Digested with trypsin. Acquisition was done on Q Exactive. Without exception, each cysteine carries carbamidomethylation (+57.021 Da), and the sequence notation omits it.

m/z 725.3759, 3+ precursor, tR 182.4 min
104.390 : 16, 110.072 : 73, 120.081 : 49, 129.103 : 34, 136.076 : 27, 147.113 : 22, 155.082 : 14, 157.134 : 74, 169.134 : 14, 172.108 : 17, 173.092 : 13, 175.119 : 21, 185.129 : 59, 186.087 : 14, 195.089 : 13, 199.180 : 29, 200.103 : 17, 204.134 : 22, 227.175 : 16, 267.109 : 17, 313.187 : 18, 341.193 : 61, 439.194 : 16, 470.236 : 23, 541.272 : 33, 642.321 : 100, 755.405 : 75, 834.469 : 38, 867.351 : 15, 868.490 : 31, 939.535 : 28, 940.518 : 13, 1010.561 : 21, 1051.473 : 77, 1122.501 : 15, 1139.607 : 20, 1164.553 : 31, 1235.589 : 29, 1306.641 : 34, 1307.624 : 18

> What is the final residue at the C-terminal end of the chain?
Lysine (K)

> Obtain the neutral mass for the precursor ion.
Applying (m/z − 1.00728) × 3 yields 2173.106 Da.

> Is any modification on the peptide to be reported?
No modification to report.

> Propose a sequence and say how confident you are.
ALLDEHQDELAALITAEHGK
P(correct): 0.99

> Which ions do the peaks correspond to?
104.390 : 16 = unassigned, 110.072 : 73 = imm(H), 120.081 : 49 = unassigned, 129.103 : 34 = y1-H2O, 136.076 : 27 = unassigned, 147.113 : 22 = y1, 155.082 : 14 = TA-H2O internal, 157.134 : 74 = a2, 169.134 : 14 = unassigned, 172.108 : 17 = unassigned, 173.092 : 13 = TA internal, 175.119 : 21 = unassigned, 185.129 : 59 = b2, 186.087 : 14 = unassigned, 195.089 : 13 = HG internal, 199.180 : 29 = LL-CO internal, 200.103 : 17 = unassigned, 204.134 : 22 = y2, 227.175 : 16 = LL internal, 267.109 : 17 = EH internal, 313.187 : 18 = unassigned, 341.193 : 61 = y3, 439.194 : 16 = TAEH internal, 470.236 : 23 = y4, 541.272 : 33 = y5, 642.321 : 100 = y6, 755.405 : 75 = y7, 834.469 : 38 = unassigned, 867.351 : 15 = unassigned, 868.490 : 31 = y8, 939.535 : 28 = y9, 940.518 : 13 = unassigned, 1010.561 : 21 = y10, 1051.473 : 77 = b9, 1122.501 : 15 = unassigned, 1139.607 : 20 = unassigned, 1164.553 : 31 = b10, 1235.589 : 29 = b11, 1306.641 : 34 = unassigned, 1307.624 : 18 = unassigned

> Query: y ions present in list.
y1, y2, y3, y4, y5, y6, y7, y8, y9 and y10.

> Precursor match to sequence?
Calculation gives m/z 725.3744, hence an error of +2.0 ppm.

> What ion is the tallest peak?
The peak at m/z 642.321 is assigned to y6, which represents the last 6 residues (TAEHGK), charge 1+.